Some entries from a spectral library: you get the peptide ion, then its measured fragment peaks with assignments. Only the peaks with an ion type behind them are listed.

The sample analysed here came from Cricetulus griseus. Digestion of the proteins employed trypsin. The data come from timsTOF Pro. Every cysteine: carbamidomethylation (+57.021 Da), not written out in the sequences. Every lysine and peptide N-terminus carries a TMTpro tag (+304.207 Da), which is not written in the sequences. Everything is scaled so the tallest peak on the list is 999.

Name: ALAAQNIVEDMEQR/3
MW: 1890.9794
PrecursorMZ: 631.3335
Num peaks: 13
158.0930 282 y1-17
175.1180 412 y1
344.1440 149 internal VED
376.2510 252 b1
489.3350 410 b2
532.3790 102 a3
560.3730 999 b3
563.2570 348 y4
678.2810 427 y5
759.4660 302 b5
807.3290 747 y6
873.5040 294 b6
906.4000 759 y7
Probability correct: 0.99